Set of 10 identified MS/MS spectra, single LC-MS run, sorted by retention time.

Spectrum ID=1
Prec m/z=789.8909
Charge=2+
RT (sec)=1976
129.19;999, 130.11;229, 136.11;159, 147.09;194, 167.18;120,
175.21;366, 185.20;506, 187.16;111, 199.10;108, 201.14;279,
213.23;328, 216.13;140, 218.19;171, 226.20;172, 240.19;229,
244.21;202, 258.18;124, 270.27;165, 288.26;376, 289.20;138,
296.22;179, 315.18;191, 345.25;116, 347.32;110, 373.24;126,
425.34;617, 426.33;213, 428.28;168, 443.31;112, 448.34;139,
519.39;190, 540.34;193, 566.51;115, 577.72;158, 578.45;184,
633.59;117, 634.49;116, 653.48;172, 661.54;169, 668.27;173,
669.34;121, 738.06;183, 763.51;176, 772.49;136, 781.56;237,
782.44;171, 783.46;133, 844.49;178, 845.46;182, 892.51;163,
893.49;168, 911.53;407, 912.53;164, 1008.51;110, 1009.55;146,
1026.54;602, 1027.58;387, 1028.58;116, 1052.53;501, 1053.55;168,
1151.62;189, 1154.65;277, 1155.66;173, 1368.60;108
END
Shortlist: {"(-17.03)-QIAEKDEEIDHLR": "99%"}
Mods: cyclisation to pyroglutamate on the N-terminus
Annotated peaks:
m/z 175.21: y1
m/z 288.26: y2
m/z 425.34: y3
m/z 540.34: y4
m/z 653.48: y5
m/z 782.44: y6
m/z 911.53: y7
m/z 1026.54: y8
m/z 1154.65: y9
m/z 296.22: b3
m/z 668.27: b6
m/z 270.27: y2-H2O
m/z 893.49: y7-H2O
m/z 1008.51: y8-H2O
m/z 1009.55: y8-NH3
m/z 426.33: y3 isotope
m/z 912.53: y7 isotope
m/z 1027.58: y8 isotope
m/z 1155.66: y9 isotope

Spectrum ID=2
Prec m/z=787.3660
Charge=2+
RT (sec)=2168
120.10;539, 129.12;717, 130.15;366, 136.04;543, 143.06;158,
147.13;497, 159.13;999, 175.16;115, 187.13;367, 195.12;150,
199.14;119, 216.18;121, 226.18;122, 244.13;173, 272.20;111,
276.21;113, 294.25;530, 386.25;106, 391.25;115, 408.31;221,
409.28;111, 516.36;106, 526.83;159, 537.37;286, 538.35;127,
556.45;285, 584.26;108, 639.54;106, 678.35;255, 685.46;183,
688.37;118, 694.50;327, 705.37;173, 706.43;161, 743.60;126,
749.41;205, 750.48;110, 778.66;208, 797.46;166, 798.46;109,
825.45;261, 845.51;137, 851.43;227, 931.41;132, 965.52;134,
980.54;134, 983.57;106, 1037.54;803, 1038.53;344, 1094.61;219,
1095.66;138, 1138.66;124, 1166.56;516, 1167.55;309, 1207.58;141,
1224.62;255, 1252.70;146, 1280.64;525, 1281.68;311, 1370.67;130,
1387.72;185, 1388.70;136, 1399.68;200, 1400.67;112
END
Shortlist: {"SVYGDRFPDENFK": "99%"}
Mods: none
Annotated peaks:
m/z 147.13: y1
m/z 294.25: y2
m/z 408.31: y3
m/z 537.37: y4
m/z 749.41: y6
m/z 526.83: y8++
m/z 1167.55: y9
m/z 1224.62: y10
m/z 1387.72: y11
m/z 694.50: y11++
m/z 187.13: b2
m/z 678.35: b6
m/z 825.45: b7
m/z 1037.54: b9
m/z 1166.56: b10
m/z 1280.64: b11
m/z 129.12: y1-H2O
m/z 276.21: y2-H2O
m/z 391.25: y3-NH3
m/z 1207.58: y10-NH3
m/z 1370.67: y11-NH3
m/z 159.13: a2
m/z 797.46: a7
m/z 1399.68: a12
m/z 584.26: y9++ or b10++
m/z 778.66: precursor-H2O++
m/z 120.10: imm(F)
m/z 136.04: imm(Y)
m/z 538.35: y4 isotope
m/z 750.48: y6 isotope
m/z 1038.53: b9 isotope
m/z 1281.68: b11 isotope
m/z 1388.70: y11 isotope

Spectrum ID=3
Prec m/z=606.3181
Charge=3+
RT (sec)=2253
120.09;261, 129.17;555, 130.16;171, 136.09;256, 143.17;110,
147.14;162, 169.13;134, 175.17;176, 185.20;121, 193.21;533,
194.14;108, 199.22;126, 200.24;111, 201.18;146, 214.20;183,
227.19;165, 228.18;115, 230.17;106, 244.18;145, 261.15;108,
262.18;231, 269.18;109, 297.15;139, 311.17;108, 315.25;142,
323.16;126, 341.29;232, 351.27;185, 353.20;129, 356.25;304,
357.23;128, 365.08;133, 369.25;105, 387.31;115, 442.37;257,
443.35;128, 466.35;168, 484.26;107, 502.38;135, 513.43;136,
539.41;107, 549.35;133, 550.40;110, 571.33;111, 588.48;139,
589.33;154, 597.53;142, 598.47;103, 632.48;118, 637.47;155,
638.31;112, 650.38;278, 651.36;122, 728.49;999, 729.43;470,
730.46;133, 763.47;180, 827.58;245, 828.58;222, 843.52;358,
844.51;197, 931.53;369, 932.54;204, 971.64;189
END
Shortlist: {"GGSIITTQQPAITTADSR": "90%"}
Mods: none
Annotated peaks:
m/z 175.17: y1
m/z 262.18: y2
m/z 549.35: y5
m/z 650.38: y6
m/z 763.47: y7
m/z 931.53: y9
m/z 466.35: y9++
m/z 315.25: b4
m/z 244.18: y2-H2O
m/z 651.36: y6 isotope
m/z 932.54: y9 isotope

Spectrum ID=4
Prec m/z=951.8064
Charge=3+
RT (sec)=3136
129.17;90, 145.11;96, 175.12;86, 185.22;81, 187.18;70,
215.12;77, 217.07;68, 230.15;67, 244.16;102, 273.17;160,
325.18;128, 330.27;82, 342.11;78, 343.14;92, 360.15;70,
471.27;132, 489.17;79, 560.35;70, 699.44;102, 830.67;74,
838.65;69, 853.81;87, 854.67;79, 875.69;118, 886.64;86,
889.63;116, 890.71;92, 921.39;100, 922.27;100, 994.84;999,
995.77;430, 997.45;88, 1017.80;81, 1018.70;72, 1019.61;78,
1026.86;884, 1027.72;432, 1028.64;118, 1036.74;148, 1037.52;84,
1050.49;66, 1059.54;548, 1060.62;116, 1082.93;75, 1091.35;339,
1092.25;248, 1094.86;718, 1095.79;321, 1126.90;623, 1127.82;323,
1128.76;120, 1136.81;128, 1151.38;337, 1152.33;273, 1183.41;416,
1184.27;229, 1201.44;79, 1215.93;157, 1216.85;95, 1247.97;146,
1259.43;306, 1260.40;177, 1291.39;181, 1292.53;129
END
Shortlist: {"SGQSELAEPIAIRPTSETVM(+15.99)YPAYAR": "90%"}
Mods: oxidation on M20
Annotated peaks:
m/z 175.12: y1
m/z 921.39: y16++
m/z 1026.86: y18++
m/z 1091.35: y19++
m/z 1126.90: y20++
m/z 1183.41: y21++
m/z 1247.97: y22++
m/z 1291.39: y23++
m/z 145.11: b2
m/z 273.17: b3
m/z 360.15: b4
m/z 489.17: b5
m/z 560.35: y5-NH3
m/z 342.11: b4-H2O
m/z 343.14: b4-NH3
m/z 471.27: b5-H2O

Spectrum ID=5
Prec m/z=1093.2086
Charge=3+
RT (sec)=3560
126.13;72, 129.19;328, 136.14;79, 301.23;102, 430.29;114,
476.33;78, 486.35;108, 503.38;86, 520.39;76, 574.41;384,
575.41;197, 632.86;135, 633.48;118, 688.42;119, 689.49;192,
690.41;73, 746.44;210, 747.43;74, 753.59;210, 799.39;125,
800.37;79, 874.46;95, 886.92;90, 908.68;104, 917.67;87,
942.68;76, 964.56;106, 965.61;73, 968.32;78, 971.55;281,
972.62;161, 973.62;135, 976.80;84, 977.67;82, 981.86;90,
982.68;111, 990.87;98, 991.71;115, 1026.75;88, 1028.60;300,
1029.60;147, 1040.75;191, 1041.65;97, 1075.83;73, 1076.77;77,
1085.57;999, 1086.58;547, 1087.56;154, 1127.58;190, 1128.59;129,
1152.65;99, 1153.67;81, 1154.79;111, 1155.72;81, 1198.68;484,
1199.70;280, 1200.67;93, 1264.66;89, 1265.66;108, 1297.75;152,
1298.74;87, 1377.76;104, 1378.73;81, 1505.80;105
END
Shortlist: {"KYLDEDTVYHLQPSGSFVIGGPQGDAGLTGR": "99%"}
Mods: none
Annotated peaks:
m/z 503.38: y5
m/z 574.41: y6
m/z 746.44: y8
m/z 874.46: y9
m/z 971.55: y10
m/z 1028.60: y11
m/z 1085.57: y12
m/z 1198.68: y13
m/z 1297.75: y14
m/z 886.92: y19++
m/z 520.39: b4
m/z 964.56: b8
m/z 1127.58: b9
m/z 1264.66: b10
m/z 632.86: b10++
m/z 1377.76: b11
m/z 1505.80: b12
m/z 753.59: b12++
m/z 917.67: b16++
m/z 1040.75: b18++
m/z 908.68: b16-H2O++
m/z 486.35: y5-NH3 or y10++
m/z 689.49: y7 or b11++
m/z 136.14: imm(Y)
m/z 965.61: b8 isotope
m/z 972.62: y10 isotope
m/z 1029.60: y11 isotope
m/z 1086.58: y12 isotope
m/z 1128.59: b9 isotope
m/z 1199.70: y13 isotope
m/z 1298.74: y14 isotope
m/z 1378.73: b11 isotope

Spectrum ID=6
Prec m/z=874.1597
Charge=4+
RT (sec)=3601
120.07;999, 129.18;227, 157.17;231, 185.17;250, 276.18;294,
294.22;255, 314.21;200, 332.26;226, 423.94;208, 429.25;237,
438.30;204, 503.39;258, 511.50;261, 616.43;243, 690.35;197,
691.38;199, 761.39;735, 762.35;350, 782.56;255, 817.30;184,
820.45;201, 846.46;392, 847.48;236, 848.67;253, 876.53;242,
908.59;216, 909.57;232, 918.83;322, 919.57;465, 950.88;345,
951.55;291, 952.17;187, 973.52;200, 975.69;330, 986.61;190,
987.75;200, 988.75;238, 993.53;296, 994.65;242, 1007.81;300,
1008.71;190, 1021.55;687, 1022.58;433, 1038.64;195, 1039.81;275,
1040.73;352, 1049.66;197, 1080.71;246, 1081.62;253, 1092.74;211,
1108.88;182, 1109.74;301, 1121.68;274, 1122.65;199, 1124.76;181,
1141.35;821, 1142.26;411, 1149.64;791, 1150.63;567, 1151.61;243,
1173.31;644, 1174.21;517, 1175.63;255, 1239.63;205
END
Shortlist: {"FRC(+57.02)PEALFQPSFLGM(+15.99)ESAGIHETTYNSIM(+15.99)K": "90%"}
Mods: carbamidomethylation on C3, oxidation on M15 and oxidation on M29
Annotated peaks:
m/z 294.22: y2
m/z 973.52: y8
m/z 1239.63: y10
m/z 950.88: y17++
m/z 1124.76: y20++
m/z 1173.31: y21++
m/z 782.56: y21+++
m/z 690.35: b5
m/z 761.39: b6
m/z 1021.55: b8
m/z 511.50: b8++
m/z 1149.64: b9
m/z 908.59: b24+++
m/z 129.18: y1-H2O
m/z 993.53: a8
m/z 276.18: a2 or y2-H2O
m/z 1007.81: y18++ or b17++
m/z 120.07: imm(F)
m/z 762.35: b6 isotope
m/z 1022.58: b8 isotope
m/z 1150.63: b9 isotope

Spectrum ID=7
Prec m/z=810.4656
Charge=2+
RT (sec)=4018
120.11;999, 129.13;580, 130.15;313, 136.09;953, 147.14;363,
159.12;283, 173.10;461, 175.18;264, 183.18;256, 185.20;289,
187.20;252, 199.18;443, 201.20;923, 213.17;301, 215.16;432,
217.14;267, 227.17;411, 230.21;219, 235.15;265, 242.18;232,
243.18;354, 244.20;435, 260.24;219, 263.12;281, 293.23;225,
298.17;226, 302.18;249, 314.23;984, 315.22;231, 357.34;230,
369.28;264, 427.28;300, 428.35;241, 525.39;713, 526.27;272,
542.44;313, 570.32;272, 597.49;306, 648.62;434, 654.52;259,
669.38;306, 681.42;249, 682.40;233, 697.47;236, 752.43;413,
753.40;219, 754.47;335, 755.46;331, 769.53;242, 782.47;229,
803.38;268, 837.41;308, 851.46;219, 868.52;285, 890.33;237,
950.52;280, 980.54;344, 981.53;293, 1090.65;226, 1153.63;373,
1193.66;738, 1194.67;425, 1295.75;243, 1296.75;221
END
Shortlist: {"SLIIPDEDLVPALPK": "99%"}
Mods: none
Annotated peaks:
m/z 147.14: y1
m/z 244.20: y2
m/z 357.34: y3
m/z 428.35: y4
m/z 525.39: y5
m/z 369.28: y7++
m/z 1193.66: y11
m/z 597.49: y11++
m/z 201.20: b2
m/z 314.23: b3
m/z 427.28: b4
m/z 129.13: y1-H2O
m/z 227.17: y2-NH3
m/z 183.18: b2-H2O
m/z 173.10: a2
m/z 526.27: y5 isotope
m/z 1194.67: y11 isotope

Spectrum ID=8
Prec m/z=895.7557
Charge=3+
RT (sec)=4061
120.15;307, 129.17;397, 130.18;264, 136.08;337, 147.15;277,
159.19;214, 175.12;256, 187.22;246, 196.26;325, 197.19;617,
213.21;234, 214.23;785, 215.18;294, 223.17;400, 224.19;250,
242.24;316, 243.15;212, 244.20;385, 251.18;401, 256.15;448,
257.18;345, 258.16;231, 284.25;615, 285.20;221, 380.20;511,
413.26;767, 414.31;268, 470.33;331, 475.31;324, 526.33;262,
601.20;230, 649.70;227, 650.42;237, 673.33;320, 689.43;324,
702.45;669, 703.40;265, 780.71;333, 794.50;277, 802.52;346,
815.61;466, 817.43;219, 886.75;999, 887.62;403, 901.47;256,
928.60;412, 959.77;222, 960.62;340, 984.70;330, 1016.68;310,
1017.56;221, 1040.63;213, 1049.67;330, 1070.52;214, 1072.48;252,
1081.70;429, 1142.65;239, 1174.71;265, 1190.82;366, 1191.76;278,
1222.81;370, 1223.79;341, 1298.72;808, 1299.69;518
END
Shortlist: {"QLPWEIM(+15.99)PDLYFYRDPEEAEK": "90%"}
Mods: oxidation on M7
Annotated peaks:
m/z 147.15: y1
m/z 702.45: y6
m/z 817.43: y7
m/z 780.71: y12++
m/z 886.75: y14++
m/z 959.77: y15++
m/z 1016.68: y16++
m/z 1222.81: y19++
m/z 815.61: y19+++
m/z 242.24: b2
m/z 129.17: y1-H2O
m/z 214.23: a2
m/z 1072.48: y17-NH3++ or y17-H2O++
m/z 120.15: imm(F)
m/z 136.08: imm(Y)
m/z 159.19: imm(W)
m/z 703.40: y6 isotope

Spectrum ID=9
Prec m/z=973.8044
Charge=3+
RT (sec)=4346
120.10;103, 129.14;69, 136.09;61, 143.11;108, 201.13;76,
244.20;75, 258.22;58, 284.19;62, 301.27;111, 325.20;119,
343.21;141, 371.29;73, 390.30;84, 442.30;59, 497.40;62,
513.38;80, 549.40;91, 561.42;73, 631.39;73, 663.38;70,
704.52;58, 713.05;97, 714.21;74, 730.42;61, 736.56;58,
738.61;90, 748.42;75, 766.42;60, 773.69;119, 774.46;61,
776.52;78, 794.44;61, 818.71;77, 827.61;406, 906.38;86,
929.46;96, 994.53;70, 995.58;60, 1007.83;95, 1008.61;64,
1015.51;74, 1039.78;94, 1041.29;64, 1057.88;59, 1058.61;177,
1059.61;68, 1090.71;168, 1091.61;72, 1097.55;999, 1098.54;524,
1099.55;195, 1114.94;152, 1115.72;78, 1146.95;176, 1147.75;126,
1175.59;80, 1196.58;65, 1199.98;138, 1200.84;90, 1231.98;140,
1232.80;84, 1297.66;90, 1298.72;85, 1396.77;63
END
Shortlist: {"ETAESYLGSTVTNAVVTVPAYFNDSQR": "90%"}
Mods: none
Annotated peaks:
m/z 390.30: y3
m/z 766.42: y6
m/z 929.46: y7
m/z 1097.55: y9
m/z 549.40: y9++
m/z 1196.58: y10
m/z 1297.66: y11
m/z 1396.77: y12
m/z 794.44: b7
m/z 713.05: b14++
m/z 284.19: b3-H2O
m/z 663.38: b6-H2O
m/z 776.52: b7-H2O
m/z 120.10: imm(F)
m/z 136.09: imm(Y)
m/z 1098.54: y9 isotope
m/z 1298.72: y11 isotope

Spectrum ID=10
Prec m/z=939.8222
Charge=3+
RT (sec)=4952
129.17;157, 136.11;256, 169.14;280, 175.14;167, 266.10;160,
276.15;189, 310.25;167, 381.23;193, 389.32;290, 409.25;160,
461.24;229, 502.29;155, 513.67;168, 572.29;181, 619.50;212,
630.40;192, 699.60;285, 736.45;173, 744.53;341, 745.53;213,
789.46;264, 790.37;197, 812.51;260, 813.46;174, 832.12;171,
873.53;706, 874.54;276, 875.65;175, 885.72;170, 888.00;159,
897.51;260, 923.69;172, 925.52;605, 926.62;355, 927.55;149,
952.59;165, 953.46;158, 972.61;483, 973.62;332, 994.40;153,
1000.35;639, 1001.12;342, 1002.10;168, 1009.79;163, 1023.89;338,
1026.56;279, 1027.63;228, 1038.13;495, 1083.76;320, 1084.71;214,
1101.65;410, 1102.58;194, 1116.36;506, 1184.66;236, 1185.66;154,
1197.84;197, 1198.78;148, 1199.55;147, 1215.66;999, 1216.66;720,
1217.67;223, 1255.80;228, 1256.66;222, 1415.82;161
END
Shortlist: {"VRWEQLLTGTAM(+15.99)SINEVENQILTR": "99%"}
Mods: oxidation on M12
Annotated peaks:
m/z 175.14: y1
m/z 276.15: y2
m/z 389.32: y3
m/z 502.29: y4
m/z 630.40: y5
m/z 744.53: y6
m/z 873.53: y7
m/z 972.61: y8
m/z 1101.65: y9
m/z 1215.66: y10
m/z 1415.82: y12
m/z 812.51: b6
m/z 925.52: b7
m/z 1026.56: b8
m/z 1083.76: b9
m/z 1184.66: b10
m/z 1255.80: b11
m/z 923.69: b16++
m/z 736.45: b13-H2O++
m/z 699.60: y12-H2O++ or b5
m/z 813.46: b6 isotope
m/z 874.54: y7 isotope
m/z 926.62: b7 isotope
m/z 973.62: y8 isotope
m/z 1027.63: b8 isotope
m/z 1084.71: b9 isotope
m/z 1102.58: y9 isotope
m/z 1185.66: b10 isotope
m/z 1216.66: y10 isotope
m/z 1256.66: b11 isotope

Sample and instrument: The sample analysed here came from Exaiptasia diaphana. The study asks how the identity of the dinoflagellate symbiont (native Breviolum minutum versus non-native Symbiodinium microadriaticum or Durusdinium trenchii) shapes the host proteome and metabolome response of the anemone Aiptasia to heat stress. Inoculated anemones were kept at control temperature or ramped to 32 °C, with 5 replicate jars per symbiont and temperature, and the host fraction was analysed. Sample conditions: material: host tissue fraction (symbionts removed). The protein sample was treated with trypsin for digestion. Note that the data were acquired on Orbitrap Fusion Lumos with HCD fragmentation. Fragment masses are of low resolution, good to about 0.5 m/z.